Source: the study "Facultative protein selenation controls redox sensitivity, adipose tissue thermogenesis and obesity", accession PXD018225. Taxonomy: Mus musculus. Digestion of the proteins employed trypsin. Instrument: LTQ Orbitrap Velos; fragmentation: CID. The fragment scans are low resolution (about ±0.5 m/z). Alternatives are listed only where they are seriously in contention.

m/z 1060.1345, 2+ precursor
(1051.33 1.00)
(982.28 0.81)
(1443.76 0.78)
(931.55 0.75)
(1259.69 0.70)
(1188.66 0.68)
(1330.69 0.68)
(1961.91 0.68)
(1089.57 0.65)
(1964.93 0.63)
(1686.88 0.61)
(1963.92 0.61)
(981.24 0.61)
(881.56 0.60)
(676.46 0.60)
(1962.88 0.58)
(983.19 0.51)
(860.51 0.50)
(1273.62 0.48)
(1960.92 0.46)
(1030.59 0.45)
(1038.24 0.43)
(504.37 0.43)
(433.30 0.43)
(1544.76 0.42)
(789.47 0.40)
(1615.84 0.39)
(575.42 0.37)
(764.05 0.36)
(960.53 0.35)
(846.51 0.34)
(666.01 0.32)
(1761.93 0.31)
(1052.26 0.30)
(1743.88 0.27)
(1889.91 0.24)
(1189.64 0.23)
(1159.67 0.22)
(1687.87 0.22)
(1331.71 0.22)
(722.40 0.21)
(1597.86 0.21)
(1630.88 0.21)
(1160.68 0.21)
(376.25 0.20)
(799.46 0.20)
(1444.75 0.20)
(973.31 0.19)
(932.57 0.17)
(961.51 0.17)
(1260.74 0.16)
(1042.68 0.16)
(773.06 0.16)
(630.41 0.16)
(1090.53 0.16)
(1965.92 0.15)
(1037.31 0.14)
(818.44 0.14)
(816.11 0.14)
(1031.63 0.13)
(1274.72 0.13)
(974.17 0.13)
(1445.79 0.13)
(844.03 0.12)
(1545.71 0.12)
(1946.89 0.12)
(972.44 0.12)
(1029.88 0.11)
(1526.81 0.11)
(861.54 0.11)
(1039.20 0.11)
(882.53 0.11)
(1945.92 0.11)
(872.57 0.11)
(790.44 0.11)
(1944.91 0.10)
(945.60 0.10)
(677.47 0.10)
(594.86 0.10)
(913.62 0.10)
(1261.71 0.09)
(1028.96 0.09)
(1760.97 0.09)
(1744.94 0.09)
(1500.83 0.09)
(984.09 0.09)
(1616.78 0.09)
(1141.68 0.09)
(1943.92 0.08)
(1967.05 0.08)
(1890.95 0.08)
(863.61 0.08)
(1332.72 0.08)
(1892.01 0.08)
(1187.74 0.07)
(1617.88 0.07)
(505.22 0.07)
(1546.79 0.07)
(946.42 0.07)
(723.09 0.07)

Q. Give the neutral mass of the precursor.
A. With 1.00728 as the proton mass, (m/z − 1.00728) × 2 = 2118.254 Da.

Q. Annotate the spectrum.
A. y1 +K[TMT6plex] (376.25); y2 +G (433.30); y3 +A (504.37); y4 +A (575.42); y5 +T (676.46); y6 +L (789.47); y7 +A (860.51); y8 +A (931.55); y9 +V (1030.59); y10 +E (1159.67); y11 +N (1273.62); y12 +K[TMT6plex] (1630.88); y12^2+ (816.11); y13 +M (1761.93); y13^2+ (881.56); b3 +[TMT6plex]-QMK[TMT6plex] (846.51); b4 +N (960.53); b5 +E (1089.57); b6 +V (1188.66); b7 +A (1259.69); b7^2+ (630.41); b8 +A (1330.69); b8^2+ (666.01); b9 +L (1443.76); b9^2+ (722.40); b10 +T (1544.76); b10^2+ (773.06); b11 +A (1615.84); b12 +A (1686.88); b12^2+ (844.03); b13 +G (1743.88); y10-H2O (1141.68); b10-H2O (1526.81); b11-H2O (1597.86); a3 (818.44); b13^2+ or y13-H2O^2+ (872.57); parent-H2O^2+ (1051.33); y3 isotope (505.22); y5 isotope (677.47); y6 isotope (790.44); y7 isotope (861.54); b4 isotope (961.51); y9 isotope (1031.63); b5 isotope (1090.53); b6 isotope (1189.64); b7 isotope (1260.74); y11 isotope (1274.72); b8 isotope (1331.71); b9 isotope (1444.75); b10 isotope (1545.71); b11 isotope (1616.78); b12 isotope (1687.87)

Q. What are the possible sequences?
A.
1. [TMT6plex]-QMK[TMT6plex]NEVAALTAAGK[TMT6plex] - confident, 99%

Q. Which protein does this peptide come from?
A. ATP synthase F(1) complex subunit gamma, mitochondrial (Atp5f1c, Q91VR2), residues 113 to 126.

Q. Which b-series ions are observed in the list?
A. b3, b4, b5, b6, b7, b8, b9, b10, b11, b12 and b13.

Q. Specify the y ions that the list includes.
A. y1, y2, y3, y4, y5, y6, y7, y8, y9, y10, y11, y12 and y13.